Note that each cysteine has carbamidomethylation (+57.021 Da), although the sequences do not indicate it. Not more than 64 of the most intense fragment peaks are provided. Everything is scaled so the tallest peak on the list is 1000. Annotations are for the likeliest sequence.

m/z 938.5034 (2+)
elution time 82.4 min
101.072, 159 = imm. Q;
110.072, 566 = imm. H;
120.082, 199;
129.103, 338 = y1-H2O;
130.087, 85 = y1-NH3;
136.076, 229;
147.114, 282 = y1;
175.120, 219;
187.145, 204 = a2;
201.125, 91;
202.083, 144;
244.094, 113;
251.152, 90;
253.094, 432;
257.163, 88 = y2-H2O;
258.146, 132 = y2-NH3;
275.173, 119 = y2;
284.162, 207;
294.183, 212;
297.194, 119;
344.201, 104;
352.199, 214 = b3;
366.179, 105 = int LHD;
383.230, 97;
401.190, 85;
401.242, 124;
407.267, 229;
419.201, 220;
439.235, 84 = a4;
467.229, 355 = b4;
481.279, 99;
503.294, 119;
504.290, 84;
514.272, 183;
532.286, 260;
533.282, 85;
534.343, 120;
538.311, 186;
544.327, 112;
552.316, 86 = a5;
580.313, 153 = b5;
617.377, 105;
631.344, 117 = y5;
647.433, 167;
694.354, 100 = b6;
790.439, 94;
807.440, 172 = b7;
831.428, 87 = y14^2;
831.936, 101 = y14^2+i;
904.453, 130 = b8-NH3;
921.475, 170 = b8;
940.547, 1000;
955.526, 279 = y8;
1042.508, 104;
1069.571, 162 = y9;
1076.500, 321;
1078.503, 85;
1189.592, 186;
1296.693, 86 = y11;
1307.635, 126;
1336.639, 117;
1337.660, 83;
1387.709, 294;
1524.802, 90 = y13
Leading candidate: TLHDININPNLNLEQK (prob. 99%)
Modifications: none
Elemental formula: C81H134N24O27
Calculated monoisotopic mass: 1874.9850 Da
Share of listed intensity explained: 39%
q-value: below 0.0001
Source protein: Uncharacterized protein (CAALFM_C104600CA, A0A1D8PDC7)
Position in protein: 302-317
Measured neutral mass: 1874.992 Da

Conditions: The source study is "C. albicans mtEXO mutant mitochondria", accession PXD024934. The sample was prepared from Candida albicans. Experimental condition: material: isolated mitochondria; extract: FASP trypsin digest. Enzyme used for proteolysis: trypsin. Instrument = LTQ Orbitrap Elite; fragmentation = HCD.